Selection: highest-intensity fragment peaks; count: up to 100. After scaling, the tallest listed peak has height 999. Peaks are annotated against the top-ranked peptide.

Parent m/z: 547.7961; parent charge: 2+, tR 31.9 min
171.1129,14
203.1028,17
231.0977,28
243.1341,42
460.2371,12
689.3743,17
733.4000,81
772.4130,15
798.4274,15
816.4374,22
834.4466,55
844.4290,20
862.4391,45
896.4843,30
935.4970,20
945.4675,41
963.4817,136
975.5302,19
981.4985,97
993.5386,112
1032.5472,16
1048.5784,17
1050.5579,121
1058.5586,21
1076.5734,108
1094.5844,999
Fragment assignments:
- a2, 171.1129
- y2-18, 243.1341
- b6, 733.4000
- b7-18, 816.4374
- b7, 834.4466
- y7, 896.4843
- a8, 935.4970
- b8, 963.4817
- y8-18, 975.5302
- y8, 993.5386
- parent, 1094.5844
Peptide: TPSRYKTEL
Probability: 0.99
Modified residues: none
Formula: C48H79N13O16
Calculated mass: 1093.5768 Da
Mass error: +0.8 ppm
Matched intensity: 72%
Backbone bonds with an ion: 5 of 8
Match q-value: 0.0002
From protein: mRNA decay activator protein ZFP36 (ZFP36, P26651)
Protein positions: 100-108
Taxon: Homo sapiens
Measured neutral mass: 1093.578 Da
Residues whose order the peaks leave open: S3-K6

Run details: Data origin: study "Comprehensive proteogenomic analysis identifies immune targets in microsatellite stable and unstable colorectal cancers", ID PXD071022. Sampled organism(s): Homo sapiens. Sample details: material: primary tumor tissue (colon); clinical group: colorectal adenocarcinoma; extract: HLA class I peptides (W6/32 immunoprecipitation). Sample preparation did not include digestion with a protease. Note that the instrument was Orbitrap Ascend.